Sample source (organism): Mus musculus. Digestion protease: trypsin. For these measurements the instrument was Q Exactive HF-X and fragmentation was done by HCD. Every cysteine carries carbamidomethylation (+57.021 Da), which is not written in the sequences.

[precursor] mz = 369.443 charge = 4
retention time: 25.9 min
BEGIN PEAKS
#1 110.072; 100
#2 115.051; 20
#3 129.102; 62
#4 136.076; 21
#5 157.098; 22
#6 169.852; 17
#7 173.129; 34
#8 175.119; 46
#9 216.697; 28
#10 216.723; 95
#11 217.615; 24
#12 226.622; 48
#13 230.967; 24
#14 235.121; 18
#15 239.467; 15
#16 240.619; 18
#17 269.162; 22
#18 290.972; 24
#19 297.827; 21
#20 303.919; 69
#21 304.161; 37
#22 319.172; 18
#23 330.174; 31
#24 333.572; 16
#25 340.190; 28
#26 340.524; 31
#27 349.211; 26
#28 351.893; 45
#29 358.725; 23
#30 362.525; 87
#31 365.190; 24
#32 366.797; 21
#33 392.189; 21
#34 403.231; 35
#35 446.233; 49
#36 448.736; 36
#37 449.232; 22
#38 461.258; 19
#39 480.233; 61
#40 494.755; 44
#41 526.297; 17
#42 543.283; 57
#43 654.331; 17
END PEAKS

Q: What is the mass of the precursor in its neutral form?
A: 1473.743 Da, from (m/z − 1.00728) × 4.

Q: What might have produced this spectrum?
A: ERGHVLENHVER
ID confidence: secure, 99%

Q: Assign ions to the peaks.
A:
imm H: 110.072
y(1): 175.119
b(4)++: 240.619
y(2): 304.161
precursor-NH3++++: 365.190
y(6)++: 392.189
y(3): 403.231
y(7)++: 448.736
b(4): 480.233
y(5): 654.331

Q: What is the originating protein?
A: Inter-alpha-trypsin inhibitor heavy chain H1 (Itih1, Q61702), residues 550 to 561.

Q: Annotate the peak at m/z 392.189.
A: The m/z 392.189 peak is y(6)++, meaning the last 6 residues (ENHVER), charge 2+.